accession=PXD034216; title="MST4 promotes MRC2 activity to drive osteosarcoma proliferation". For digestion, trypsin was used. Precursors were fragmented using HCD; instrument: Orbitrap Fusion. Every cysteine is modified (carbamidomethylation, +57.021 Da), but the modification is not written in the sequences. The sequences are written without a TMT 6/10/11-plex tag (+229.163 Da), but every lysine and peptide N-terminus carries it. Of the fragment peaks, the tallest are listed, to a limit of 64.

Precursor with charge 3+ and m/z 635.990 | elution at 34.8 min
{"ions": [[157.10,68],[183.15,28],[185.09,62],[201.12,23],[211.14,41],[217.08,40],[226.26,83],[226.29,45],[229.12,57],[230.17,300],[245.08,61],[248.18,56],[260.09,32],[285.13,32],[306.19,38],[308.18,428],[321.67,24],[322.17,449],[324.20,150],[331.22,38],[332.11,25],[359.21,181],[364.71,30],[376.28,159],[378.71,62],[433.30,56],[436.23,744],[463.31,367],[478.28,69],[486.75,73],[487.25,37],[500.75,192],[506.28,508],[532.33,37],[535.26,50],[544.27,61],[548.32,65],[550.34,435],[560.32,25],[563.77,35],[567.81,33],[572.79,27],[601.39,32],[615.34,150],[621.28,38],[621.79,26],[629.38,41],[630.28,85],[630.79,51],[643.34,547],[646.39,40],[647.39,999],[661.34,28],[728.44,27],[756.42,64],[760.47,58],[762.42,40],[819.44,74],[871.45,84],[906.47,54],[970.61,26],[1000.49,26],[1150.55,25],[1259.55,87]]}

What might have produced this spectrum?
EFHLN[Deamidated]ESGDPSSK
How sure: 99%

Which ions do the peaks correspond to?
376.28 y(1) +K, 463.31 y(2) +S, 550.34 y(3) +S, 647.39 y(4) +P, 324.20 y(4) 2+, 762.42 y(5) +D, 819.44 y(6) +G, 906.47 y(7) +S, 359.21 b(1) +E, 506.28 b(2) +F, 643.34 b(3) +H, 322.17 b(3) 2+, 756.42 b(4) +L, 378.71 b(4) 2+, 871.45 b(5) +N[Deamidated], 436.23 b(5) 2+, 1000.49 b(6) +E, 500.75 b(6) 2+, 544.27 b(7) 2+ +S, 630.28 b(9) 2+ +GD, 629.38 y(4)-H2O, 535.26 b(7)-H2O 2+, 563.77 b(8)-H2O 2+, 331.22 a(1), 478.28 a(2), 615.34 a(3), 157.10 int PS-CO, 185.09 int PS, 201.12 int LN[Deamidated]-CO, 217.08 int ES, 229.12 int LN[Deamidated], 245.08 int N[Deamidated]E, 260.09 int SGD, 285.13 int FH, 332.11 int N[Deamidated]ES, 230.17 tag ion

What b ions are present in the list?
b1, b2, b3, b4, b5, b6, b7 and b9.